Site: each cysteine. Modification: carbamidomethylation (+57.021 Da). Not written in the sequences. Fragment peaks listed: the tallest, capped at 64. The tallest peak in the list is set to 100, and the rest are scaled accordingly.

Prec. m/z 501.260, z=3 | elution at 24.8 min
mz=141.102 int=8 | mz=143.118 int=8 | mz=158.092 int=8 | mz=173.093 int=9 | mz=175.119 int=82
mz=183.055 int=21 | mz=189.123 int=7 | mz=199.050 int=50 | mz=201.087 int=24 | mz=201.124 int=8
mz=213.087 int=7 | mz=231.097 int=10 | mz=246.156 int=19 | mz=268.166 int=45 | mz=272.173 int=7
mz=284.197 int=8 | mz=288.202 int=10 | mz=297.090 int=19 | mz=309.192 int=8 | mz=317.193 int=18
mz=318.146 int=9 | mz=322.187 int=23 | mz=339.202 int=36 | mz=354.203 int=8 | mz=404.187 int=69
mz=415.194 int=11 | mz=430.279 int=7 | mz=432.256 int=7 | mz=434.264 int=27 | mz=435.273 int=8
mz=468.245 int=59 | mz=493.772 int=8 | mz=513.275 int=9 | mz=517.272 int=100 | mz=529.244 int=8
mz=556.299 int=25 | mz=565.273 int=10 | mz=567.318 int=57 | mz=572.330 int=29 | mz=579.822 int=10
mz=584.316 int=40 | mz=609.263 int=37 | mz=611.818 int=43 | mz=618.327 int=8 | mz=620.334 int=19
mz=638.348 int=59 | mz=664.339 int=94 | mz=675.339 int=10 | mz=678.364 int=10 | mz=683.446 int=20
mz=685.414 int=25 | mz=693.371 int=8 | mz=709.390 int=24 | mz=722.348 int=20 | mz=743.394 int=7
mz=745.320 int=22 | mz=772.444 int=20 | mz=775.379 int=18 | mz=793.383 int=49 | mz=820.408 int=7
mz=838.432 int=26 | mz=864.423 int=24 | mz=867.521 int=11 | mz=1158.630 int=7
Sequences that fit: {"(+42.01)-PKAEVAAEFLNDR": "99%"}
PTMs: acetylation on the N-terminus
Elemental formula: C66H104N18O22
Cleavages seen: 10 of 12
Protein's organism: Homo sapiens
Precursor neutral mass: 1500.758 Da
Identified fragments:
m/z 158.09: y1-17
m/z 173.09: int AE-28
m/z 175.12: y1
m/z 201.09: int AE
m/z 268.17: b2
m/z 339.20: b3
m/z 404.19: y3
m/z 468.25: b4
m/z 517.27: y4
m/z 567.32: b5
m/z 620.33: b6-18
m/z 638.35: b6
m/z 664.34: y5
m/z 709.39: b7
m/z 775.38: y6-18
m/z 793.38: y6
m/z 838.43: b8
m/z 864.42: y7

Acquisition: The biological source of the sample is Homo sapiens. A COFRADIC protocol is applied to enrich ubiquitinated peptides from a native human Jurkat cell lysate and map endogenous ubiquitination sites without tagged ubiquitin or remnant antibodies. A single lysate was processed and its COFRADIC fractions were analysed separately by LC-MS/MS. The sample: run type: fraction series; strain: Jurkat; material: cell lysate; extract: ubiquitinated peptides (COFRADIC enrichment); method: Q Exactive. The digesting enzyme was trypsin. Peptide fragmentation: HCD.